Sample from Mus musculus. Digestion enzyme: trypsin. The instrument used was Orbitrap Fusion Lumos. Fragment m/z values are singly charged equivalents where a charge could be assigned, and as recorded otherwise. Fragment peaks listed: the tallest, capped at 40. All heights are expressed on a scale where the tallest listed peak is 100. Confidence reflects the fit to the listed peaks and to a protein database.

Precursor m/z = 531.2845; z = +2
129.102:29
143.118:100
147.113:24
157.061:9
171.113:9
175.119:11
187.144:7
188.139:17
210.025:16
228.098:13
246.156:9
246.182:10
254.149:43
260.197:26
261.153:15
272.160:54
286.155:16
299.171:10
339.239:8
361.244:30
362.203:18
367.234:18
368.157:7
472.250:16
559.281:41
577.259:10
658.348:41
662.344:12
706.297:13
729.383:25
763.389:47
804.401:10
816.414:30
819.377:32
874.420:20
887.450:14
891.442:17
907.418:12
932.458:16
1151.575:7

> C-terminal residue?
It is lysine (K).

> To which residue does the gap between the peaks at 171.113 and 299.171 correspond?
Between the peaks lies a gap of 128.058, matching glutamine (Q), for which the residue mass is 128.059.

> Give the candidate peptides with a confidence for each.
[Carbamidomethyl]-IQTSNVTNK
How sure: 0.90

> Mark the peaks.
143.118: a1; 763.389: y7; 129.102: y1-H2O; 147.113: y1; 874.420: y8-NH3; 362.203: y3; 891.442: y8; 261.153: y2; 662.344: y6; 299.171: b2; 171.113: b1

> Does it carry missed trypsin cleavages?
Zero missed sites.

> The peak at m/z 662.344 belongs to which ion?
mz=662.344; ion=y6; description=the last 6 residues (SNVTNK), charge 1+

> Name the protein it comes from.
RNA-binding protein Raly (Raly, Q64012), residues 5 to 13.

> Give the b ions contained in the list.
b1 and b2.